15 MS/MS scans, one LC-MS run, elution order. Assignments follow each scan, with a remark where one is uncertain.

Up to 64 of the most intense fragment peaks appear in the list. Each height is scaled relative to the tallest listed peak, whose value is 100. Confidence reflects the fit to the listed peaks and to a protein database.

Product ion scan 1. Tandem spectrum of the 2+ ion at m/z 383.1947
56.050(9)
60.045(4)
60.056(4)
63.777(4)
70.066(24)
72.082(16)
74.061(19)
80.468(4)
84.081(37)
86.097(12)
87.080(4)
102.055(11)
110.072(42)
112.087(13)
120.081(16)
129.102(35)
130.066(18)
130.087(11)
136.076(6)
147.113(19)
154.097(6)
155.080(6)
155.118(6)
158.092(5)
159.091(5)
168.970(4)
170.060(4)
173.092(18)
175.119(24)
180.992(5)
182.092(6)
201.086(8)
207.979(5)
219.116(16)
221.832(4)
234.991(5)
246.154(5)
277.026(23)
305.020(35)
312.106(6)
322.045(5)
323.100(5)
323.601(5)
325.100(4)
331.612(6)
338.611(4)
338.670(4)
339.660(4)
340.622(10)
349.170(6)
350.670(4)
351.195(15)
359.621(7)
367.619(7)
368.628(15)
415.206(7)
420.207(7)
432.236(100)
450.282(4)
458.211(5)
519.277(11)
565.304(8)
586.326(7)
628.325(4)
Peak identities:
60.045  imm S
72.082  imm V
84.081  imm K-NH3
129.102  y1-H2O
130.087  y1-NH3
147.113  y1
219.116  a2
349.170  y3
351.195  parent-CH4SO(2+)
420.207  y4
519.277  y5
Candidate: M(+15.99)VVASDK (90%)

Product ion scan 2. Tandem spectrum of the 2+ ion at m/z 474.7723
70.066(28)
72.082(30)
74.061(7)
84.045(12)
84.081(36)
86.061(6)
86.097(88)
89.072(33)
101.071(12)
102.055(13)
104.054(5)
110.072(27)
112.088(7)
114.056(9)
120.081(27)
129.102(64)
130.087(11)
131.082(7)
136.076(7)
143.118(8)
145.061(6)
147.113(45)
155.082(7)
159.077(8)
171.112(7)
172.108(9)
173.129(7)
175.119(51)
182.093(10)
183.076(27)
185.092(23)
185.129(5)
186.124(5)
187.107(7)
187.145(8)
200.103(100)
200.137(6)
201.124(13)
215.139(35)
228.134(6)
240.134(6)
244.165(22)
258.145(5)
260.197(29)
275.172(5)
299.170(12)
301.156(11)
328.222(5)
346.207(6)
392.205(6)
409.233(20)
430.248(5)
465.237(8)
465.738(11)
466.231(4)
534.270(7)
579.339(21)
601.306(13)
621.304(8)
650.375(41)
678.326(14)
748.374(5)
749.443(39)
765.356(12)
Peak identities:
70.066  imm P
72.082  imm V
84.045  imm Q-NH3
86.097  imm L/I
101.071  imm Q
110.072  imm H
112.088  imm R-NH3
143.118  int(VA-CO)
171.112  int(VA)
172.108  a2
175.119  y1
182.093  b2-H2O
183.076  b2-NH3
200.103  b2
228.134  int(QV)
299.170  b3
392.205  y3-NH3
409.233  y3
579.339  y5
650.375  y6
749.443  y7
Candidate: AQVAGLPHR (99%)

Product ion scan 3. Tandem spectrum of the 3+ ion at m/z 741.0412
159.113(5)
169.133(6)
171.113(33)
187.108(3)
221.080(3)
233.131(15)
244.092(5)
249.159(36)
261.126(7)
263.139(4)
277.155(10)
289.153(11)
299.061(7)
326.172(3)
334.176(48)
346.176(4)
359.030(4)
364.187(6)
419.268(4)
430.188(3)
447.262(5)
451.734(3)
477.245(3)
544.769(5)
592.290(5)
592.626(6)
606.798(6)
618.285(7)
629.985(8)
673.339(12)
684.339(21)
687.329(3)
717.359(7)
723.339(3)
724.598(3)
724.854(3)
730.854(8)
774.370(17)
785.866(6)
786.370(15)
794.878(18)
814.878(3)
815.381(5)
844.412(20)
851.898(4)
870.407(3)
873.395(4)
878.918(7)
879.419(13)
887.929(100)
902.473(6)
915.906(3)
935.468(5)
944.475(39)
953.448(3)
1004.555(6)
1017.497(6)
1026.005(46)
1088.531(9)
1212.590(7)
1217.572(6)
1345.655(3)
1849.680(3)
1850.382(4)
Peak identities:
159.113  int(SV-CO)
171.113  b2
187.108  int(SV)
244.092  int(QD)
249.159  int(YI-CO)
263.139  int(VY)
277.155  int(YI)
334.176  b3
346.176  int(YIS-H2O)
364.187  int(YIS)
419.268  a4
447.262  b4
451.734  y9(2+)
544.769  y11(2+)
618.285  y6
629.985  y18(3+)
673.339  y13(2+)
684.339  y19(3+)
717.359  y7
730.854  y14(2+)
774.370  y8
785.866  y15-H2O(2+)
786.370  y15-NH3(2+)
794.878  y15(2+)
844.412  y16(2+)
878.918  y17-H2O(2+)
879.419  y17-NH3(2+)
887.929  y17(2+)
902.473  y9
935.468  y18-H2O(2+)
944.475  y18(2+)
1004.555  b9
1017.497  y19-NH3(2+)
1026.005  y19(2+)
1088.531  y11
1217.572  y12
1345.655  y13
Candidate: AVYISVQDKEGEKGVNNGGEK (99%)

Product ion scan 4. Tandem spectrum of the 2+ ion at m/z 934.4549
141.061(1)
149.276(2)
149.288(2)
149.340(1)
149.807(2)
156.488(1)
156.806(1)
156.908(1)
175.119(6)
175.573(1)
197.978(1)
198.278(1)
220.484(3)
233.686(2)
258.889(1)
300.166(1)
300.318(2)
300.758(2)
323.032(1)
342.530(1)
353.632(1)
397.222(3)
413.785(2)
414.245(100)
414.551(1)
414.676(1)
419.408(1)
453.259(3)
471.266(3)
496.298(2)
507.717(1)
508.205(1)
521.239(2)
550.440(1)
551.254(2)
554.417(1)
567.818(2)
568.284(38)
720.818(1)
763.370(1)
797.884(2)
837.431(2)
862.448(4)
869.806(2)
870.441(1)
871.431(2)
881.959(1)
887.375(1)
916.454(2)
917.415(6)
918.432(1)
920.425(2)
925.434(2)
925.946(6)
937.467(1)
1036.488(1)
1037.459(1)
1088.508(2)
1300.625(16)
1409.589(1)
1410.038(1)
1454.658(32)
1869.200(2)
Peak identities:
175.119  y1
300.166  y3-NH3
397.222  y4-NH3
414.245  y4
453.259  b5
521.239  int(PGPDPG)
551.254  b6-NH3
568.284  b6
763.370  y8-NH3
837.431  y9
870.441  y18(2+)
916.454  y10-H2O
917.415  b10-NH3
925.434  parent-H2O(2+)
925.946  parent-NH3(2+)
1088.508  b12
1300.625  y14
1454.658  b16
Candidate: AGPARDPGPDPGPGPDPAAR (90%)

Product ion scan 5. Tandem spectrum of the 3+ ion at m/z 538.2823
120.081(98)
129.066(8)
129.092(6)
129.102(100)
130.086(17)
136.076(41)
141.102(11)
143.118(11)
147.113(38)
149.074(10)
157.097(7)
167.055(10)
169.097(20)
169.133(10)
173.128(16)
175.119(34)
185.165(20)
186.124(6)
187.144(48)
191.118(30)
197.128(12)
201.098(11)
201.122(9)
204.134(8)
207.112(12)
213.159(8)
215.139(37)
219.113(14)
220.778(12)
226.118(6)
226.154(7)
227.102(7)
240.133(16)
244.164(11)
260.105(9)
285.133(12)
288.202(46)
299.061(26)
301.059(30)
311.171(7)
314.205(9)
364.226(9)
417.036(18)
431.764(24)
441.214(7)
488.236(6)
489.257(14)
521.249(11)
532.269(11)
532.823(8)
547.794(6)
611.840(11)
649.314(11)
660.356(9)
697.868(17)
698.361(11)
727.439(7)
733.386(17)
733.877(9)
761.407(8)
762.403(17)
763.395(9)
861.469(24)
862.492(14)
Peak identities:
120.081  imm F
136.076  imm Y
175.119  y1
191.118  a2
219.113  b2
288.202  y2
489.257  y13(3+)
532.269  y4
547.794  y9(2+)
611.840  y10(2+)
660.356  y5
697.868  y12(2+)
733.386  y13(2+)
761.407  y6
Candidate: FAGDKGYLTKEDLR (99%)

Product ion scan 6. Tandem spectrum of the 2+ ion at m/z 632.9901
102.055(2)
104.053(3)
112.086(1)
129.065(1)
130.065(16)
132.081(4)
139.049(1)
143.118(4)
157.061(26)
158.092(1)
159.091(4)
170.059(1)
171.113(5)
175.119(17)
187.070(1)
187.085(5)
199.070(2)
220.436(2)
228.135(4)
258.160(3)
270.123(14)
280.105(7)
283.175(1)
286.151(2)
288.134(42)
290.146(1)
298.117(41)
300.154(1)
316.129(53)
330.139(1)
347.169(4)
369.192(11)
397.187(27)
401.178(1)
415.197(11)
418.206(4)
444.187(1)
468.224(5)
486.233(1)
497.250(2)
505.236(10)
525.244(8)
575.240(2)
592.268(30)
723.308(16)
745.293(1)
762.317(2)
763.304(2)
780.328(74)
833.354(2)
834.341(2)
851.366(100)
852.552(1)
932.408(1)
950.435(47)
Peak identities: -
Candidate: none found

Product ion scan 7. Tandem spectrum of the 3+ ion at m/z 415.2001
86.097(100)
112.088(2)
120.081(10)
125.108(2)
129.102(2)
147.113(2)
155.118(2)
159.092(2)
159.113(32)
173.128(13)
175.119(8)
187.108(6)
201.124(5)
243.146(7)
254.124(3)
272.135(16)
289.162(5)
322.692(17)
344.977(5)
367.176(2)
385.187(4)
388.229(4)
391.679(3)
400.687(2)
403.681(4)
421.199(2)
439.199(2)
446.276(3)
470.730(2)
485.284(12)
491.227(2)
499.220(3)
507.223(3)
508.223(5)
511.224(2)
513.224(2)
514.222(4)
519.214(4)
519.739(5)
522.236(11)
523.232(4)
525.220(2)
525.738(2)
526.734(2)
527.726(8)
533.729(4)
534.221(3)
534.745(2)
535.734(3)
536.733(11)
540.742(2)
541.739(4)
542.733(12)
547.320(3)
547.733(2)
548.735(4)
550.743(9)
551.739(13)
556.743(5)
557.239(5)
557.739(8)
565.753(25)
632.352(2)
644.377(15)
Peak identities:
86.097  imm L/I
120.081  imm F
129.102  y1-H2O
147.113  y1
173.128  a2
201.124  b2
513.224  y9-H2O(2+)
522.236  y9(2+)
556.743  y10-H2O(2+)
557.239  y10-NH3(2+)
565.753  y10(2+)
Candidate: LSSFESMTDVK (70%)

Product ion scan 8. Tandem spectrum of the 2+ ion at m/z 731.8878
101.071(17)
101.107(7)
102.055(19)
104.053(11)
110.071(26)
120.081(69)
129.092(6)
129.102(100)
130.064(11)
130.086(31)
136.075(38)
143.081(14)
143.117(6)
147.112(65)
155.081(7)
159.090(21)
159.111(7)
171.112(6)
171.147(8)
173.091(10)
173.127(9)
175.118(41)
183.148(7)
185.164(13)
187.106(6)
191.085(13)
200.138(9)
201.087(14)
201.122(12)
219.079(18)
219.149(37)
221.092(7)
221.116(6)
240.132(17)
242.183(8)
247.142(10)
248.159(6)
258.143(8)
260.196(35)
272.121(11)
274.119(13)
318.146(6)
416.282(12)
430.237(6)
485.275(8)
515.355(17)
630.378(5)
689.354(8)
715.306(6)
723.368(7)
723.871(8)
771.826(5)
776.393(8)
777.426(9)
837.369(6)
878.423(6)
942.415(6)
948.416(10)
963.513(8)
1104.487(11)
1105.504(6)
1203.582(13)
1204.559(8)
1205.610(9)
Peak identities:
101.071  imm Q
101.107  a1
102.055  imm E
120.081  imm F
129.102  y1-H2O
130.086  y1-NH3
147.112  y1
159.090  imm W
240.132  b2-H2O
242.183  y2-H2O
258.143  b2
260.196  y2
272.121  int(DVG)
416.282  y4
515.355  y5
630.378  y6
723.368  parent-NH3(2+)
723.871  parent-NH3(2+) isotope
948.416  b7
963.513  y8
1104.487  b9
1203.582  b10
1205.610  y10
Candidate: KENQWFDVGVIK (99%)

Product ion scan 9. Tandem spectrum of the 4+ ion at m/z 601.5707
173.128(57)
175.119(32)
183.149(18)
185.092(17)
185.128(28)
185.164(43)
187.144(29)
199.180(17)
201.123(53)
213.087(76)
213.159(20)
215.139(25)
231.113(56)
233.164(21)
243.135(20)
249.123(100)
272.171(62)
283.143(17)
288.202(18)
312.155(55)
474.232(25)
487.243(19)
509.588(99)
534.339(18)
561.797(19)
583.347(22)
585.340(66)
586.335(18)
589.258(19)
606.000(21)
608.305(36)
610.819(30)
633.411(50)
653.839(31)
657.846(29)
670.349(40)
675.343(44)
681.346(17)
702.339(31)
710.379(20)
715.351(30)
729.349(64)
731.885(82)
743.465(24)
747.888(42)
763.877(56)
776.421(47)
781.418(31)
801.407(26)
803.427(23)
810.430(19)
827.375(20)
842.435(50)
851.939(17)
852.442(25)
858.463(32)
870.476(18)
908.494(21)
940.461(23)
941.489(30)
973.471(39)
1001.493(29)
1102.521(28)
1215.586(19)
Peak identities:
608.305  y5
610.819  y11(2+)
675.343  y12(2+)
710.379  b19(3+)
729.349  b6
731.885  y13(2+)
781.418  y14(2+)
842.435  b7
941.489  b8
Candidate: SNRLEELVLENAGLRTDFAQK (90%)

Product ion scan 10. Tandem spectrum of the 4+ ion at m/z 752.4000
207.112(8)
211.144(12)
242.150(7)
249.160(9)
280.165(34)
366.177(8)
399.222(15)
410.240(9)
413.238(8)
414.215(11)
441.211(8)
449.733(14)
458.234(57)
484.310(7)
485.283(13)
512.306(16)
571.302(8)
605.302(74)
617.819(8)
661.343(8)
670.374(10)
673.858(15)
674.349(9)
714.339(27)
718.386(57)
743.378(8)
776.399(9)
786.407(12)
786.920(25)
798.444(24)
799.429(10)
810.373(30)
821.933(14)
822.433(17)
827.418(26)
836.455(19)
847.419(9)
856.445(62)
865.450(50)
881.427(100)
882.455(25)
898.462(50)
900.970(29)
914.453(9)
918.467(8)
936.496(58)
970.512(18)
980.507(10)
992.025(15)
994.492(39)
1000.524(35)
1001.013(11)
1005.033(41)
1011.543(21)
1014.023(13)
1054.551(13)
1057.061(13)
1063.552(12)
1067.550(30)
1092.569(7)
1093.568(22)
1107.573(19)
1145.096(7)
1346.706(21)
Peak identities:
211.144  int(LP)
410.240  int(LAQP)
441.211  y4-NH3
458.234  y4
605.302  y5
670.374  b6
673.858  b13(2+)
674.349  y12-NH3(2+)
718.386  y6
786.407  b15(2+)
798.444  b7
821.933  b16(2+)
822.433  y15-NH3(2+)
856.445  b17-H2O(2+)
865.450  b17(2+)
970.512  b19(2+)
980.507  y8
1005.033  b20-H2O(2+)
1014.023  b20(2+)
1054.551  b21-H2O(2+)
1063.552  b21(2+)
1067.550  y9
1145.096  b22(2+)
1346.706  b13
Candidate: SLRELAQPSGGHLPQASPISVYLFPGER (90%)

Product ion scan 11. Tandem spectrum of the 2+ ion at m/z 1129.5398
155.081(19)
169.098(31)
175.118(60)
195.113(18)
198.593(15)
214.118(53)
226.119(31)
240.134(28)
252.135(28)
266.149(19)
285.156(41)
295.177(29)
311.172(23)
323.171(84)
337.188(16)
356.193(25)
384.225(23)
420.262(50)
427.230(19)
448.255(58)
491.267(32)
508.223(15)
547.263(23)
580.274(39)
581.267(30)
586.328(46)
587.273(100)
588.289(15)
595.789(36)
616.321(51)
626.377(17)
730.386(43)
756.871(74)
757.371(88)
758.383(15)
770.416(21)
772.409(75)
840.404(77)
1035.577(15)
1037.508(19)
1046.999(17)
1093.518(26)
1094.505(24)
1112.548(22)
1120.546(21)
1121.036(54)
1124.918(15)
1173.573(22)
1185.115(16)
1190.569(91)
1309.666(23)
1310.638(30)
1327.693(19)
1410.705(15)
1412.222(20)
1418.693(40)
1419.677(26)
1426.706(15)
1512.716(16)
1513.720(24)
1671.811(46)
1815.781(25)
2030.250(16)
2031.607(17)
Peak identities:
169.098  b2-H2O
175.118  y1
587.273  b5
840.404  y7
1120.546  parent-H2O(2+)
1121.036  parent-NH3(2+)
1418.693  b13
1671.811  y15
Candidate: SVREDGVFNISVDNTCSLFR (60%)

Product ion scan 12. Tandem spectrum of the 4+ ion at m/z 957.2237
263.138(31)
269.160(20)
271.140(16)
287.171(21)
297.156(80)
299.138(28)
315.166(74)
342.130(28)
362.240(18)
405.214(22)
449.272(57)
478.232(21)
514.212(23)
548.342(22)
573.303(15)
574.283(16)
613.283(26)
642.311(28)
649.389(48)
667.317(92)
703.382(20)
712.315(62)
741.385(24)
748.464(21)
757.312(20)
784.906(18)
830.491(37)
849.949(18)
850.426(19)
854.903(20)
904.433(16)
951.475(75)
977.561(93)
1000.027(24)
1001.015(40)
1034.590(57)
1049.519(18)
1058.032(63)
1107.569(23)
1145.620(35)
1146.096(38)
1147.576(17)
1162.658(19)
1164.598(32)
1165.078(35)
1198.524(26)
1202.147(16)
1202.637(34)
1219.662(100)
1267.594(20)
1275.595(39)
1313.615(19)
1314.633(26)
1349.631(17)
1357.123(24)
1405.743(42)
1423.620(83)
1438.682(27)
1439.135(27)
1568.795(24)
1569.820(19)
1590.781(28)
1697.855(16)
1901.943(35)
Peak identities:
342.130  int(EDP)
405.214  int(YGAI)
667.317  y6
703.382  b12-NH3(2+)
712.315  y12(2+)
757.312  int(PQTWED)
784.906  b13-NH3(2+)
830.491  b7
977.561  b8
1000.027  b16(2+)
1198.524  y10
1202.147  b20(2+)
1219.662  b10-H2O
1405.743  b12-NH3
1423.620  y12
1568.795  b13-NH3
Candidate: LRYVANLFPYKGYIWNYGAIPQTWEDPGHNDK (60%)

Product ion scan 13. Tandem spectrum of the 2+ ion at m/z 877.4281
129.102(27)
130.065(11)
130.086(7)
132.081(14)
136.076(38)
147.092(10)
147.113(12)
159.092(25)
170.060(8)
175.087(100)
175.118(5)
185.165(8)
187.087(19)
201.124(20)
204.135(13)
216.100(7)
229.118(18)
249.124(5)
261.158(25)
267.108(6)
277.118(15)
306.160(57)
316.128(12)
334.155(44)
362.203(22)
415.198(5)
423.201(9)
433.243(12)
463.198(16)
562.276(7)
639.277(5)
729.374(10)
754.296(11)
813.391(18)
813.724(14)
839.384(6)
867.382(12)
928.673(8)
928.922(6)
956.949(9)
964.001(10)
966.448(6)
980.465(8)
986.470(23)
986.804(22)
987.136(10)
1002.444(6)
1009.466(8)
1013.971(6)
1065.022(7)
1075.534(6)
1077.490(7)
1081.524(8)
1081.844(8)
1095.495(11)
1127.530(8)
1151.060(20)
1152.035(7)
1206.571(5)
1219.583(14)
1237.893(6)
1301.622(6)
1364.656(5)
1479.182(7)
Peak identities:
129.102  y1-H2O
130.086  y1-NH3
147.113  y1
249.124  a2
277.118  b2
362.203  a3
1075.534  y11
1206.571  y12
1364.656  y14
Candidate: FEIGTMEEAGICGLGVK (90%)
Another precursor seems to contribute: FWEVISDEHGIDPTGTYHGDSDLQLDRISVYYNEATGGK/5 at m/z 877.81, with y2 204.135, y3 261.158, b2 334.155, y5 433.243, b3 463.198, y8 839.384

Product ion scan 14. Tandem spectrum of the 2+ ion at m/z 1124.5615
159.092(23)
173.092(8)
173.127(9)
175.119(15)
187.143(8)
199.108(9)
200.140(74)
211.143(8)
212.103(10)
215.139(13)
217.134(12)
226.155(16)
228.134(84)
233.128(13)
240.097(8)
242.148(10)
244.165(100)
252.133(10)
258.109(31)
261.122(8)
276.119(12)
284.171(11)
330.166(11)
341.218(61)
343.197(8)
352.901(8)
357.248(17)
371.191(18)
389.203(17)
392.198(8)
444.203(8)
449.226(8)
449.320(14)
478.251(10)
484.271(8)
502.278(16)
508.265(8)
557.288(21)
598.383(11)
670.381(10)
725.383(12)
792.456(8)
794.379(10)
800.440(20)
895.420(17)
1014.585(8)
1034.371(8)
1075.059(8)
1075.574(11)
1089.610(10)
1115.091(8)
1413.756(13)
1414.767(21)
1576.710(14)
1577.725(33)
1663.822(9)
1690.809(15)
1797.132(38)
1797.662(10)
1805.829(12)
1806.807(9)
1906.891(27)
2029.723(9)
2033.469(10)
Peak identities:
200.140  a2
226.155  y2-H2O
228.134  b2
244.165  y2
330.166  int(ITD)
341.218  b3
357.248  y3
557.288  b5
598.383  y5
670.381  b6
800.440  y7
895.420  y16-NH3(2+)
1014.585  y9
Candidate: NLITDICTEQCTLSDQLLPK (90%)

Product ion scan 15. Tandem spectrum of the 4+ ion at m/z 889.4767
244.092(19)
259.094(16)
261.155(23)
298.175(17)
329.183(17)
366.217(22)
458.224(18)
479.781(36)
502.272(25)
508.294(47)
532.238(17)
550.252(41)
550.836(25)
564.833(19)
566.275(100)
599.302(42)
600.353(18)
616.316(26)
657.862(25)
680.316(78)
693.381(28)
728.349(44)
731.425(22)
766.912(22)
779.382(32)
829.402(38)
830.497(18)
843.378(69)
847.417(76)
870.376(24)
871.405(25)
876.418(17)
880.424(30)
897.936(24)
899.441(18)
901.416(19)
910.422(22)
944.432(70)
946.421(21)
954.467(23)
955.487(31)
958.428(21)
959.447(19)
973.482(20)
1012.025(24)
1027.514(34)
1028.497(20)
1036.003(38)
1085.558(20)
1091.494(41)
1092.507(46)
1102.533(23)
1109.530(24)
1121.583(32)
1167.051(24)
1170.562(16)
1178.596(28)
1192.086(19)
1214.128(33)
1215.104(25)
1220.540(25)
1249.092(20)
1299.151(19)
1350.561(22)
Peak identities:
261.155  y2
366.217  b7(2+)
479.781  b9(2+)
508.294  b10(2+)
532.238  int(PFESA)
564.833  b11(2+)
600.353  b12(2+)
616.316  y11-H2O(2+)
657.862  b13(2+)
693.381  b14(2+)
731.425  b7
766.912  b15(2+)
830.497  b8
955.487  y16(2+)
1012.025  y17(2+)
1085.558  y18(2+)
1178.596  y20(2+)
1214.128  y21(2+)
1299.151  y23(2+)
Candidate: HRPIGIGVQGLADAFILMRYPFESAEAQLLNK (90%)

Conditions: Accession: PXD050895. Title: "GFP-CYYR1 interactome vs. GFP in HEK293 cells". This one is from Homo sapiens. Sample details: strain: HEK293; material: cell lysate; extract: GFP-Trap affinity pull-down. Digestion of the proteins employed trypsin. Data were collected with HCD fragmentation on Q Exactive HF-X.